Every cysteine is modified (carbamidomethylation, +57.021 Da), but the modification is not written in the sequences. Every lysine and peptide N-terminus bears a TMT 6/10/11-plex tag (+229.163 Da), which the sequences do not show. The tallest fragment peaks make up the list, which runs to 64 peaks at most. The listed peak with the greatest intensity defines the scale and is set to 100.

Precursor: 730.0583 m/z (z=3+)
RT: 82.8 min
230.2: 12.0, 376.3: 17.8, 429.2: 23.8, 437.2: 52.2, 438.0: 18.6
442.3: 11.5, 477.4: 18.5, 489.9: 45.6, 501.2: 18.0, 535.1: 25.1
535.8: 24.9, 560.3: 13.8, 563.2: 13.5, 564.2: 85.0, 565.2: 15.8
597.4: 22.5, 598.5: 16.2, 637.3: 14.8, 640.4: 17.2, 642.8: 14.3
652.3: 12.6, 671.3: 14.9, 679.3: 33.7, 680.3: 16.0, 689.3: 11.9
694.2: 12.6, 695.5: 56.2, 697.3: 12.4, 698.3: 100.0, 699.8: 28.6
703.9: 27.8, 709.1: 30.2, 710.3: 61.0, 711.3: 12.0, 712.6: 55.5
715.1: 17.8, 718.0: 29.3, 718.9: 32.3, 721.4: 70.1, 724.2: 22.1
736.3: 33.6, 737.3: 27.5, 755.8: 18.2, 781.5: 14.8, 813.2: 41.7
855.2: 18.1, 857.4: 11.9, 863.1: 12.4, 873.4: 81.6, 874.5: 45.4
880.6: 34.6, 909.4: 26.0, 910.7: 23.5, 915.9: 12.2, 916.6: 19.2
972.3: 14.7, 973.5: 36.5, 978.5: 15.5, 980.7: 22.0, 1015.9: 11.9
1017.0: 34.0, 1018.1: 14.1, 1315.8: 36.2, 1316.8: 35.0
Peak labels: 376.3 = y1 +K | 477.4 = y2 +T | 564.2 = y3 +S | 679.3 = y4 +D | 736.3 = y5 +G | 873.4 = y6 +H | 437.2 = y6++ | 972.3 = y7 +V | 560.3 = y8++ +F | 640.4 = y9++ +C | 880.6 = y14++ | 915.9 = y15++ +A | 429.2 = b2 +QA | 597.4 = b4 +PA | 710.3 = b5 +I | 781.5 = b6 +A | 909.4 = b7 +Q | 535.1 = b8++ +C | 1315.8 = b10 +FV | 755.8 = b12++ +HG | 813.2 = b13++ +D | 718.0 = b11-H2O++ | 724.2 = precursor-H2O+++ | 565.2 = y3 isotope | 680.3 = y4 isotope | 711.3 = b5 isotope | 874.5 = y6 isotope | 1316.8 = b10 isotope
Proposed peptide: QAPAIAQCFVHGDSTK - confident
Formula: C90[13C]8H156N24[15N]2O28S
Precursor error: +0.8 ppm
Bonds covered: 14 of 15
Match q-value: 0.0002
From protein: Long chain acyl-CoA synthetase 7 (PAPYR_4193, A0ABQ8UP42)
Organism: Paratrimastix pyriformis
Measured neutral mass: 2187.153 Da

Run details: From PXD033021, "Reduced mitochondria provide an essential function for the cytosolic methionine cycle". Organism(s): Paratrimastix pyriformis. Recorded for this sample: material: cells; tmt channels: differential centrifugation subcellular fractions (LOPIT). The peptides result from digestion with trypsin. Run on Orbitrap Fusion, fragmented with CID. Low-resolution MS/MS; allow 0.5 m/z on fragment masses.